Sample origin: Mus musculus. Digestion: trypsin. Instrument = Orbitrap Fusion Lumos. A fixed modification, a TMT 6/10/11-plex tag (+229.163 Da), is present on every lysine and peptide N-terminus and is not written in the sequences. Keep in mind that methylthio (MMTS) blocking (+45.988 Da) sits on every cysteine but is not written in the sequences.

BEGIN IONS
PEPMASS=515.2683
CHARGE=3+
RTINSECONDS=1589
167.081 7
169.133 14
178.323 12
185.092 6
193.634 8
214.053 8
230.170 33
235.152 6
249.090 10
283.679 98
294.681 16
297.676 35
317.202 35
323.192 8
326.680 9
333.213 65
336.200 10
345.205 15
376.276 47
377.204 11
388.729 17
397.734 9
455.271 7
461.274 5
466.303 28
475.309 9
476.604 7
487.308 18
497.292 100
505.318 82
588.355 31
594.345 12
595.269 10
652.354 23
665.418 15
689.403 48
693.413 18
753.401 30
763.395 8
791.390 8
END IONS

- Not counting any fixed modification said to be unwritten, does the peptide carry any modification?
  Yes: phosphorylation on T3 and oxidation on M7.

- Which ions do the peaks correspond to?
  y1 +K at 376.28, y2 +E at 505.32, y3 +M(ox) at 652.35, y3++ at 326.68, y4 +T at 753.40, y4++ at 377.20, b1 +S at 317.20, b3 +PT(ph) at 595.27, b5 +PV at 791.39, y2-H2O at 487.31, y3-CH4SO at 588.36, y3-CH4SO++ at 294.68, y4-CH4SO at 689.40, y4-CH4SO++ at 345.21, b3-H3PO4 at 497.29, b4-H3PO4 at 594.35, b5-H3PO4 at 693.41, a5 at 763.40, int TM(ox) at 249.09, intact tag at 230.17

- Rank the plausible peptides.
  - SPT(ph)PVTM(ox)EK (confidence 95%)